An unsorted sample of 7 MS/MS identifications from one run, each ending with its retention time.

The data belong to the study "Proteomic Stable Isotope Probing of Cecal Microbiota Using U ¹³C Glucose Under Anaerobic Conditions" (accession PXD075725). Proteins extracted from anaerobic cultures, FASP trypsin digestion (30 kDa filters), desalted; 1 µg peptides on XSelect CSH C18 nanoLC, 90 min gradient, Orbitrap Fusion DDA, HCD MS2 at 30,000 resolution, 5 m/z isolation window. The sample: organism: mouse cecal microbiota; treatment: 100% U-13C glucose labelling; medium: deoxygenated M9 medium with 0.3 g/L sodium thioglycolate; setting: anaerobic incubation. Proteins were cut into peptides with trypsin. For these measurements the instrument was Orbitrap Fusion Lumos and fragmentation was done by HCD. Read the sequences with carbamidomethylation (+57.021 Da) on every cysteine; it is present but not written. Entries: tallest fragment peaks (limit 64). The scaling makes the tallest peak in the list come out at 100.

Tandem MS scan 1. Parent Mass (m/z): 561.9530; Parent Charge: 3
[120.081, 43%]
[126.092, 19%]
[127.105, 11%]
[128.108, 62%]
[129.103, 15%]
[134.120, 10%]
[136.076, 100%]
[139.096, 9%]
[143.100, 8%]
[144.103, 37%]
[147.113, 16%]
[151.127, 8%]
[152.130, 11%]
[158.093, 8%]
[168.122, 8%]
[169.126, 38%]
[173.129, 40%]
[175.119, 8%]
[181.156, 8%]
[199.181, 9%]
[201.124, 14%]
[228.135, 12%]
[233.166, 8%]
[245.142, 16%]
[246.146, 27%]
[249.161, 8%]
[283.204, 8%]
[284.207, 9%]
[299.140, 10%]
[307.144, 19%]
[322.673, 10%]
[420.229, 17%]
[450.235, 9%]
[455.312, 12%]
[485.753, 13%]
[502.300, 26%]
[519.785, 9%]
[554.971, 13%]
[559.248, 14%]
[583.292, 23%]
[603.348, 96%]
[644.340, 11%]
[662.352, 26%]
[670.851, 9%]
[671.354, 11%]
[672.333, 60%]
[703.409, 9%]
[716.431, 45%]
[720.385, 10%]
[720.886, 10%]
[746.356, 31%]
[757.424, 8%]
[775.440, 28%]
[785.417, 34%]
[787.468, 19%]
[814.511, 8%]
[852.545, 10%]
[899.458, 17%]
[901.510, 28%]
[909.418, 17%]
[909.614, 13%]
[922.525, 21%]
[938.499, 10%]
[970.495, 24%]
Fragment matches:
y1 147.113
y2 307.144
y3 420.229
y4 583.292
y5 746.356
y6 909.418
b5 662.352
b6 775.440
b7 938.499
y1-H2O 129.103
b5-H2O 644.340
b5-H2O++ 322.673
b6-H2O 757.424
imm. Y 136.076
Peptide candidates:
- KQLEYLYYYLCK | firm
RT (min): 57.6

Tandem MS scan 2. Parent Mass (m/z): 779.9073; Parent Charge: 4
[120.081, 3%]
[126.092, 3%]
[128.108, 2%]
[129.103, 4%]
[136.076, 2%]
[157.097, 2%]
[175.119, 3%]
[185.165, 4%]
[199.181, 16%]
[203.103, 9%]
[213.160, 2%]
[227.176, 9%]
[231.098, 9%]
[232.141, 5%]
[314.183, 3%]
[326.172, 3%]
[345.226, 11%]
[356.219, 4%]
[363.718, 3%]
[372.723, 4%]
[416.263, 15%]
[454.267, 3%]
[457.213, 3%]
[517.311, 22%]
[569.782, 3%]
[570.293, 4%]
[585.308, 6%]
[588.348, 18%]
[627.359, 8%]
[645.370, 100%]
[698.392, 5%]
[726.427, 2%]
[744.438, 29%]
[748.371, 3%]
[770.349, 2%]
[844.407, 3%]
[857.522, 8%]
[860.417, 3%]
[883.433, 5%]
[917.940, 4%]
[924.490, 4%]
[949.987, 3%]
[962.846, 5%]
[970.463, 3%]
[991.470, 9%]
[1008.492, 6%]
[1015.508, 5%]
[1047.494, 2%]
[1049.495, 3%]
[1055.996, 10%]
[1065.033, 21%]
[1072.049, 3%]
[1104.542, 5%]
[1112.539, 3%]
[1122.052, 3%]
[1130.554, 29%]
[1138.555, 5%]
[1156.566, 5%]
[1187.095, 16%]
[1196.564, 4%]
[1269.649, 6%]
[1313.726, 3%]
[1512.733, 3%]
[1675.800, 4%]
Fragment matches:
y1 175.119
y2 232.141
y3 345.226
y4 416.263
y5 517.311
y6 588.348
y7 645.370
y8 744.438
y8++ 372.723
y9 857.522
y13 1313.726
y17++ 924.490
y27+++ 962.846
b2 231.098
b7 770.349
b8 883.433
b9 970.463
b11 1156.566
b12 1269.649
b14 1512.733
b15 1675.800
b18++ 1008.492
b19++ 1065.033
b20++ 1130.554
b21++ 1187.095
y7-H2O 627.359
y7-H2O++ 314.183
y8-H2O 726.427
y8-H2O++ 363.718
b11-H2O 1138.555
b11-H2O++ 569.782
a2 203.103
internal VG-CO 129.103
internal VG 157.097
internal VI-CO 185.165
internal VI 213.160
internal PDI 326.172
internal KPDI 454.267
internal PDIM 457.213
imm. Y 136.076
Peptide candidates:
- TEPYAHALSSVINEYKPDIMLVGATAIGR | firm
RT (min): 76.3

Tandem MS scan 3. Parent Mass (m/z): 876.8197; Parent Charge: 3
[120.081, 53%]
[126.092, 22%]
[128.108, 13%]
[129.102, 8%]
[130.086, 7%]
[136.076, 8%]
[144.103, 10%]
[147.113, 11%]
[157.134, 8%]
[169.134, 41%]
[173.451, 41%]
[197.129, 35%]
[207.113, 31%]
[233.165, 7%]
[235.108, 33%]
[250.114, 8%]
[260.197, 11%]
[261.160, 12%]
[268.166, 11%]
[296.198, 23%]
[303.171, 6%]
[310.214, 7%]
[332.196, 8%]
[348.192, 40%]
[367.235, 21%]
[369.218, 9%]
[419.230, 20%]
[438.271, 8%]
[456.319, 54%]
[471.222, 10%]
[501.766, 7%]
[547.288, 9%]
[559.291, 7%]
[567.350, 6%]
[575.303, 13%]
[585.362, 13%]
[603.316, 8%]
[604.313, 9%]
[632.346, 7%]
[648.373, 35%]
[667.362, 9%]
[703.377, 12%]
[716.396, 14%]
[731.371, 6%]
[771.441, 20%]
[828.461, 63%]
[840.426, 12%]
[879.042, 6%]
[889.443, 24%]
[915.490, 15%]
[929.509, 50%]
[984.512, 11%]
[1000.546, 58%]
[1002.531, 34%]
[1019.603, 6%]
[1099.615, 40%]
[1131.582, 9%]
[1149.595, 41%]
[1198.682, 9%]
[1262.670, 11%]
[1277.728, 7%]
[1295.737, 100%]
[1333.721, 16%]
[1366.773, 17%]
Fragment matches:
y1 147.113
y2 260.197
y4 456.319
y5 585.362
y6 771.441
y7 828.461
y8 929.509
y9 1000.546
y10 1099.615
y11 1198.682
y12 1295.737
y12++ 648.373
y13 1366.773
b2 235.108
b3 348.192
b4 419.230
b5 547.288
b6 604.313
b7 703.377
b9 889.443
b10 1002.531
b11 1149.595
b12 1262.670
b13 1333.721
y1-H2O 129.102
y1-NH3 130.086
y5-H2O 567.350
y12-H2O 1277.728
b10-H2O 984.512
b11-H2O 1131.582
a2 207.113
internal PV-CO 169.134
internal PV 197.129
internal FI-CO 233.165
internal FI 261.160
internal APV 268.166
internal PVV 296.198
internal PVL 310.214
internal FIA 332.196
internal APVV 367.235
imm. F 120.081
Peptide candidates:
- SFIAQGVDAIFIAPVVATGWEPVLK | firm
RT (min): 81.6

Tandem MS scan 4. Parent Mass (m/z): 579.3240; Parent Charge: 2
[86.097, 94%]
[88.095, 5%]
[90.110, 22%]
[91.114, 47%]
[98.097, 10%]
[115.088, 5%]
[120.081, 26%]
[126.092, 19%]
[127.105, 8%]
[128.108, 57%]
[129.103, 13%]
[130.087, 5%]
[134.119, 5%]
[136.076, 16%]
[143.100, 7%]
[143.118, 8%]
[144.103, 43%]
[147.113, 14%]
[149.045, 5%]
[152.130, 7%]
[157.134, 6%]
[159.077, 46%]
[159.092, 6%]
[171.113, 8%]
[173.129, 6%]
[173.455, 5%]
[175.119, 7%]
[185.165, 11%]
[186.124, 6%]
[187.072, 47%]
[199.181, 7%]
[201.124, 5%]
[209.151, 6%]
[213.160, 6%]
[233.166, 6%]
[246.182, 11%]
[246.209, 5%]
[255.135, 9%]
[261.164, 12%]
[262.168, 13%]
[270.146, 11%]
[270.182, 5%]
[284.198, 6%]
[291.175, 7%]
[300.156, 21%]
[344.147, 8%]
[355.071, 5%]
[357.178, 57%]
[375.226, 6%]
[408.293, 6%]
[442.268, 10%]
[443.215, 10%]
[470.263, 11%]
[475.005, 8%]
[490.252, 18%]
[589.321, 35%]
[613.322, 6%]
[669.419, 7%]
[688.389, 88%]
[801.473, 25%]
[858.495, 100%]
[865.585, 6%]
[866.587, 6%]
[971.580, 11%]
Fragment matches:
y1 147.113
y2 246.182
y3 375.226
y4 490.252
y5 589.321
y6 688.389
y7 801.473
y8 858.495
y9 971.580
b2 187.072
b3 300.156
b4 357.178
b5 470.263
y1-H2O 129.103
y1-NH3 130.087
a2 159.077
a5 442.268
internal LG-CO 143.118
internal LG 171.113
internal IV-CO 185.165
internal IV 213.160
internal GIV 270.182
internal LGI 284.198
internal VDE 344.147
internal VVDE 443.215
imm. L/I 86.097
Peptide candidates:
- DALGIVVDEVK | firm
RT (min): 57.5

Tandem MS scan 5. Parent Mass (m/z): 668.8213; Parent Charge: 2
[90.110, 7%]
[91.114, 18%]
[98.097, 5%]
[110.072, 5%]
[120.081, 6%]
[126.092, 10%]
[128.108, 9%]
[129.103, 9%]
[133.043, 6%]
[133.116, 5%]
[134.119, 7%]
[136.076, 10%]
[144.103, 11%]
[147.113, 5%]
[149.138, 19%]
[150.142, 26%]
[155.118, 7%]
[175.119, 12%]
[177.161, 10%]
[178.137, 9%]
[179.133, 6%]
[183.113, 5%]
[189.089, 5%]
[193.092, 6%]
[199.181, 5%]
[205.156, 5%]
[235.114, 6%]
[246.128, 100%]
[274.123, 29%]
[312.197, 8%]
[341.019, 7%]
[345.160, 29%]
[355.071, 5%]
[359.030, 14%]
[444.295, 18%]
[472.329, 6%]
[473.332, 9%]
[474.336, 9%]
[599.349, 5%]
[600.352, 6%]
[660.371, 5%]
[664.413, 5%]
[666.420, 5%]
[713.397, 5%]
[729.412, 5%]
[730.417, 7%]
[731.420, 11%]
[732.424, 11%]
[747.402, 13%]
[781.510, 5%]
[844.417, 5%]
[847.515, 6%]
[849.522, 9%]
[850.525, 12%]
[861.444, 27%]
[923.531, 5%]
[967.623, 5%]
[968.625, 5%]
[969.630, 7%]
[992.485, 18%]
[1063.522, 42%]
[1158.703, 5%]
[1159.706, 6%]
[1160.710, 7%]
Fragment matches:
y1 175.119
y4 444.295
y6 660.371
y7 747.402
y8 861.444
y9 992.485
y10 1063.522
b2 274.123
b3 345.160
y8-NH3 844.417
a1 133.043
a2 246.128
internal ST 189.089
Peptide candidates:
- CIAMNSTDGLVR | firm
RT (min): 30.9

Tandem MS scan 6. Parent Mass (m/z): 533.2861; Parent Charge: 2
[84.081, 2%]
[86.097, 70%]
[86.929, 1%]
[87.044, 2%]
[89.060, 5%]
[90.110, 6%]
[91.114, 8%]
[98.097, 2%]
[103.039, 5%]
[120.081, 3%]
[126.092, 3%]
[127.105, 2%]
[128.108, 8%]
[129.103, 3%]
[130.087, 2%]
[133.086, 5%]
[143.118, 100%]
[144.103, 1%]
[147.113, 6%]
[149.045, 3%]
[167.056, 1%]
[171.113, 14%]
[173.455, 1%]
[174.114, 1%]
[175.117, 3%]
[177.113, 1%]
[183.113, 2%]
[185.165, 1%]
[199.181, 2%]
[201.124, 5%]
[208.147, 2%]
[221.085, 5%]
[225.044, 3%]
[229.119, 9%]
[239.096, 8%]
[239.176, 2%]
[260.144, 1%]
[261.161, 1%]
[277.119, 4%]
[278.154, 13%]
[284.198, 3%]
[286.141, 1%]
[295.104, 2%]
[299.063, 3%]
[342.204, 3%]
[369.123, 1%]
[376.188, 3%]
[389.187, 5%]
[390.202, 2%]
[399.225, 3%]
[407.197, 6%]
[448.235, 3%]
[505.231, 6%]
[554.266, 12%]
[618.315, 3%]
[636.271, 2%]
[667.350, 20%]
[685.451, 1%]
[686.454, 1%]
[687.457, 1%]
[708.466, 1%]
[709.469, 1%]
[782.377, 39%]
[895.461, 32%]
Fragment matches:
y1 147.113
y2 278.154
y3 407.197
y4 554.266
y5 667.350
y6 782.377
y7 895.461
y7++ 448.235
b2 171.113
b3 284.198
b4 399.225
y1-H2O 129.103
y1-NH3 130.087
y2-H2O 260.144
y3-H2O 389.187
a2 143.118
internal ID-CO 201.124
internal ID 229.119
internal LF 261.161
internal FE 277.119
internal IID 342.204
internal DLF 376.188
internal LFE 390.202
internal DLFE 505.231
imm. K-NH3 84.081
imm. L/I 86.097
imm. F 120.081
Peptide candidates:
- GIIDLFEMK | firm
RT (min): 74.3

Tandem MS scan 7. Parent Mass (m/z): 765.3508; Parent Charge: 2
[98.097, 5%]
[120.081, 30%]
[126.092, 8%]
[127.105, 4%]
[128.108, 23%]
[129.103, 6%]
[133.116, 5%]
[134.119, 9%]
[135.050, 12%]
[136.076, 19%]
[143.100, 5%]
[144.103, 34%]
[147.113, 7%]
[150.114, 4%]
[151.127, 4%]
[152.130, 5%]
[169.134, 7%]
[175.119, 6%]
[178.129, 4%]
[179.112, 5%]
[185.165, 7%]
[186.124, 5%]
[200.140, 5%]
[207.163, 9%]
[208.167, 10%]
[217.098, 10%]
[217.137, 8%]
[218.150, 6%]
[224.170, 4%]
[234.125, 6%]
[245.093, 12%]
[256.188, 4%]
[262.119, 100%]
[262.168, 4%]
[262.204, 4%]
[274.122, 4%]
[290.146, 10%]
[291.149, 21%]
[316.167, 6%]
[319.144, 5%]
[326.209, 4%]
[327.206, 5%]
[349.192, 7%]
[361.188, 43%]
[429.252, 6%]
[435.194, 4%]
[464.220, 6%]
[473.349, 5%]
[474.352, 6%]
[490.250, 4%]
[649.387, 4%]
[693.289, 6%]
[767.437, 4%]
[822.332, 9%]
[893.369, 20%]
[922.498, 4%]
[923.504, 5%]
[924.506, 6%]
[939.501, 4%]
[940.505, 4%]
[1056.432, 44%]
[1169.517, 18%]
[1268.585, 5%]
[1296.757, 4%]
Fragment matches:
y1 147.113
y2 218.150
y3 349.192
y4 464.220
y6 693.289
y7 822.332
y8 893.369
y9 1056.432
y10 1169.517
y11 1268.585
b2 262.119
b3 361.188
y1-H2O 129.103
y2-H2O 200.140
b2-NH3 245.093
a2 234.125
imm. F 120.081
imm. Y 136.076
Peptide candidates:
- FNVIYAENDDMAK | firm
RT (min): 41.7